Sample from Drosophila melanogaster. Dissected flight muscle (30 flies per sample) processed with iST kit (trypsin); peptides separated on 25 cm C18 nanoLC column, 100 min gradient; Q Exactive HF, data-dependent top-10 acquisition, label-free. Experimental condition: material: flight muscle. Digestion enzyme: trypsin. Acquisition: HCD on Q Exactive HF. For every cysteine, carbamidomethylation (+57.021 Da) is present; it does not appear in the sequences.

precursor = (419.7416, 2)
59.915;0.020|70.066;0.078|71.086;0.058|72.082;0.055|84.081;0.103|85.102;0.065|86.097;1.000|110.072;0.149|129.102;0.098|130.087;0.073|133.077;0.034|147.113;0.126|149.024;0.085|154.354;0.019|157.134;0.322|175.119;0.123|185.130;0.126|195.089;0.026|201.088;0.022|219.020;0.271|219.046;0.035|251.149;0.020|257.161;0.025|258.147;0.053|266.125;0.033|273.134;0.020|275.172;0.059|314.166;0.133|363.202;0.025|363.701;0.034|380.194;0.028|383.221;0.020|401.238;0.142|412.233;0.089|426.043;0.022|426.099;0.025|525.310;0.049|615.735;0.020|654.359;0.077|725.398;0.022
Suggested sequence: LAELHQK
How sure: 99%
Next best: none close
PTMs: none; Monoisotopic mass: 837.4709 Da; Share of listed intensity explained: 66%; Bonds covered: 6 of 6; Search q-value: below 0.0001; Species: Drosophila melanogaster; Measured neutral mass: 837.469 Da
Peak annotations:
- 86.097: immonium L/I
- 157.134: a2
- 110.072: immonium H
- 147.113: y1
- 185.130: b2
- 84.081: immonium K-NH3
- 129.102: y1-H2O
- 412.233: y3
- 654.359: y5
- 130.087: y1-NH3
- 275.172: y2
- 258.147: y2-NH3
- 525.310: y4
- 266.125: internal HQ
- 380.194: internal ELH
- 257.161: y2-H2O
- 363.202: y6 2+
- 201.088: internal AE
- 725.398: y6
- 251.149: internal LH